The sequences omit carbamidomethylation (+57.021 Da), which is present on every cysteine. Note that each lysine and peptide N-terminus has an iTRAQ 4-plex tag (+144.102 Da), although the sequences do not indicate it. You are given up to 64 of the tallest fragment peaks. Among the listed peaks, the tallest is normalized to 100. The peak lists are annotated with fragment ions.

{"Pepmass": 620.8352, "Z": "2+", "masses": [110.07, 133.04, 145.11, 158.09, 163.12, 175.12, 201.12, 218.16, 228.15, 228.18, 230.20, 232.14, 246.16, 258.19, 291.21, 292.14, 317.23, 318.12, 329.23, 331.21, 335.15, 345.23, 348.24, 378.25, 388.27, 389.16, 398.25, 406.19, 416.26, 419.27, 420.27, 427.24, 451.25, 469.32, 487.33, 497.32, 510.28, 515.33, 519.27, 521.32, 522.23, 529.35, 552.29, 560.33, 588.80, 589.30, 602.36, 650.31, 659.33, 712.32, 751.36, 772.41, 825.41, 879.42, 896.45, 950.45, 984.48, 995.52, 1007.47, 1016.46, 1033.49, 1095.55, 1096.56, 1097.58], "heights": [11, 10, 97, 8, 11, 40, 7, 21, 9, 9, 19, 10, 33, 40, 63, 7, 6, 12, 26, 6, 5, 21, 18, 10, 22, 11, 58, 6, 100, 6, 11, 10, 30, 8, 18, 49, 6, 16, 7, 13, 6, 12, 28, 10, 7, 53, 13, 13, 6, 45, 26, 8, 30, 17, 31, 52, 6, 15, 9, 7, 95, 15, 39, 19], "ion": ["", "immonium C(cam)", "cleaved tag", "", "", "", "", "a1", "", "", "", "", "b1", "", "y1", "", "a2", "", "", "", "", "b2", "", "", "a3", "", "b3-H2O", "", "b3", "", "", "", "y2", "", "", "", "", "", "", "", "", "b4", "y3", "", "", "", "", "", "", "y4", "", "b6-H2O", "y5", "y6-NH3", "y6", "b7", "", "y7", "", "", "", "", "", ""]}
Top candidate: TVALCTCK
P(correct): 99%
Modifications: only the fixed ones; Chemical formula: C46[13C]6H93N13[15N]2O15S2; Precursor mass error: -0.0 ppm; Intensity explained: 49%; From protein: CDGSH iron-sulfur domain-containing protein 3, mitochondrial (Cisd3, B1AR13); Observed mass: 1239.656 Da

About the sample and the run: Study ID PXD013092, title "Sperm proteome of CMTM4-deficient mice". The sample under study is from Mus musculus. Peptides were generated by digestion with trypsin. The peptides were measured on Q Exactive.